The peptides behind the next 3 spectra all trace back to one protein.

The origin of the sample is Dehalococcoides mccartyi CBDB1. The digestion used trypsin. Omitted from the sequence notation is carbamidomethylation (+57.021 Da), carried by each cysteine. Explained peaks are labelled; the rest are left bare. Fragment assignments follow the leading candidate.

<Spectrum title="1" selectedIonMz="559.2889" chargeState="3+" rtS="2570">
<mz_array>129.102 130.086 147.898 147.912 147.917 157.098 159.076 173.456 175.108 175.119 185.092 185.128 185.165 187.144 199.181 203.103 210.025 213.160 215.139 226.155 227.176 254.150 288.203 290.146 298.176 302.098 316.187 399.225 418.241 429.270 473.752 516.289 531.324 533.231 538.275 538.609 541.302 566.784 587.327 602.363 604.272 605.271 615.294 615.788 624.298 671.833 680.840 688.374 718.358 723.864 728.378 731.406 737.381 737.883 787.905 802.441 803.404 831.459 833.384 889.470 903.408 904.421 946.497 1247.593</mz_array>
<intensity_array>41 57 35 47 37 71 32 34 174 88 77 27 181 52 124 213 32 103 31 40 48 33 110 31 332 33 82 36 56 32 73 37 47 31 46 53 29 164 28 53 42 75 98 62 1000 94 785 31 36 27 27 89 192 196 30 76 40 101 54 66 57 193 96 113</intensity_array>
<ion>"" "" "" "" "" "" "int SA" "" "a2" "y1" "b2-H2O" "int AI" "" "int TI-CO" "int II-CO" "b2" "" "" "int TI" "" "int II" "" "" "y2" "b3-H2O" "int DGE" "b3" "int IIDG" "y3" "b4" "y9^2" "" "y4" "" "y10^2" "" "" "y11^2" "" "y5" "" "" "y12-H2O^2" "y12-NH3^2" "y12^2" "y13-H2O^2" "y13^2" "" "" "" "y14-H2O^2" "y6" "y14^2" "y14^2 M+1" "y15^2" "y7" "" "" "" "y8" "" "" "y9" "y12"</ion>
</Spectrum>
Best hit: TTIIDGEGSAEAIKDR
Estimated probability: 0.99

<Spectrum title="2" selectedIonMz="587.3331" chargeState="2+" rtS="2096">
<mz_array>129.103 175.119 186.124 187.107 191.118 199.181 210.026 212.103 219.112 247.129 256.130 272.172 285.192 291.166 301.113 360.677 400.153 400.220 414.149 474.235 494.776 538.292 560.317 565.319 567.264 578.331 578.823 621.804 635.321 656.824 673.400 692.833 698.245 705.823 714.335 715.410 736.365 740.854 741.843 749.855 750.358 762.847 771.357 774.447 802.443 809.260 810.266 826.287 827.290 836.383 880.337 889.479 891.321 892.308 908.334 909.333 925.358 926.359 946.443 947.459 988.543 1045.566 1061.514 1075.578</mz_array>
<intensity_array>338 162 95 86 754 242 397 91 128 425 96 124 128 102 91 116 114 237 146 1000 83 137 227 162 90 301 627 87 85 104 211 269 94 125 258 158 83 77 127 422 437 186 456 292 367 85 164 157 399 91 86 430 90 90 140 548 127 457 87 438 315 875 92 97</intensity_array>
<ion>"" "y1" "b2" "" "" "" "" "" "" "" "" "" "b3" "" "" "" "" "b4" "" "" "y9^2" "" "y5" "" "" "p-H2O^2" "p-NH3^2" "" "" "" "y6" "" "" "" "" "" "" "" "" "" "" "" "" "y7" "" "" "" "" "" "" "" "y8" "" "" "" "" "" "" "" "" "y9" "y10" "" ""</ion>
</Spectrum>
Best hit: KGVDTLANTVR
Estimated probability: 0.99

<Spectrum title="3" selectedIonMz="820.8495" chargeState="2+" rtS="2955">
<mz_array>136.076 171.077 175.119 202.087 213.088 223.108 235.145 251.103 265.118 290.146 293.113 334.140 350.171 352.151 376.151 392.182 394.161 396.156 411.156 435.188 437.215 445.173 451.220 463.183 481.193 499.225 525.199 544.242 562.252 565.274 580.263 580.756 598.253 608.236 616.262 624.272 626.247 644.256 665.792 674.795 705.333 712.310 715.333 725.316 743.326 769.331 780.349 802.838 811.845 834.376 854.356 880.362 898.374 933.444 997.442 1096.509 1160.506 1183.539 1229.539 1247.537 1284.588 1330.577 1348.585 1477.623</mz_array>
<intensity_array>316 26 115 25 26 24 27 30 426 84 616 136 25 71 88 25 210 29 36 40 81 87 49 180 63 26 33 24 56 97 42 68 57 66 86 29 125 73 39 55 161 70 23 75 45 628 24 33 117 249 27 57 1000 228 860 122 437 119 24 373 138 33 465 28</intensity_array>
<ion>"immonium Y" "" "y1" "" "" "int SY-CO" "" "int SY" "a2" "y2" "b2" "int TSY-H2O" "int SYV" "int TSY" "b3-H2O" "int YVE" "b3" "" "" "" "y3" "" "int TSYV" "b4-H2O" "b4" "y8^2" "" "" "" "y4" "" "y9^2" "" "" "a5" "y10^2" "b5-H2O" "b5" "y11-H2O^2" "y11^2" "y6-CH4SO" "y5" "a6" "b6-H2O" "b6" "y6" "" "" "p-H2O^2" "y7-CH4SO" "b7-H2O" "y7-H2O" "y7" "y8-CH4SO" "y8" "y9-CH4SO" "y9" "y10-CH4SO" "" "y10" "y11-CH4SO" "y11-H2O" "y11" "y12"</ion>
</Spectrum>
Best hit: YETSYVEGM[Oxidation]QFDR
Estimated probability: 0.99

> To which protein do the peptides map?
Chaperonin GroEL (groEL, Q3ZYW8).

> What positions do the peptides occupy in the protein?
KGVDTLANTVR (17-27), YETSYVEGMQFDR (183-195), TTIIDGEGSAEAIKDR (328-343).

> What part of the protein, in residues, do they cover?
40/537 residues (7%).